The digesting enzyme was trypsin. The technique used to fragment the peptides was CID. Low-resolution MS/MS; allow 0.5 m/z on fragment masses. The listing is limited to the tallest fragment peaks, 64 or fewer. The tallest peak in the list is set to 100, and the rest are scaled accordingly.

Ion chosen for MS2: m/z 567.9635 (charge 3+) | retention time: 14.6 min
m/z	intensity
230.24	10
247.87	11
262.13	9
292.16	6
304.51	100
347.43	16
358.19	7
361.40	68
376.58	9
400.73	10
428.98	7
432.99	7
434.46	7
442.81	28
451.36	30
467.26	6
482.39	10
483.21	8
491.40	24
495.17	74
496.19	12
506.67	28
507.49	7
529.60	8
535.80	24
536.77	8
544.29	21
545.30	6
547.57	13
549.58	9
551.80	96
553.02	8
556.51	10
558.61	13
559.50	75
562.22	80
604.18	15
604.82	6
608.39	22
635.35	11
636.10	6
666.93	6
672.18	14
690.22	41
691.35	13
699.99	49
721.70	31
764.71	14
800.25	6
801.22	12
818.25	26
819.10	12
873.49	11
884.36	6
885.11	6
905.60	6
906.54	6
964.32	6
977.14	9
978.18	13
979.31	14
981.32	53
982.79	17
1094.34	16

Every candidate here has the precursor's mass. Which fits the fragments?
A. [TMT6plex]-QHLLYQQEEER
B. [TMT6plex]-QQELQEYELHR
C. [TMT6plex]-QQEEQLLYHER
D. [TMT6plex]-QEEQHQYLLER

Answer: A

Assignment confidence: near certain, 99%
Fragment annotation: 304.51 [b3++], 562.22 [y4+], 495.17 [b2+], 361.40 [b4++], 981.32 [y7+], 699.99 [b9++], 690.22 [y5+], 506.67 [b6++], 442.81 [b5++], 818.25 [y6+], 491.40 [y7++], 608.39 [b3+], 1094.34 [y8+], 604.18 [y9++], 764.71 [b10++], 691.35 [y5+ isotope], 547.57 [y8++], 819.10 [y6+ isotope], 496.19 [b2+ isotope], 635.35 [b8++], 400.73 [y6-H2O++], 432.99 [y3+], 358.19 [b1+], 800.25 [y6-H2O+], 467.26 [a2+], 884.36 [b5+], 964.32 [y7-NH3+]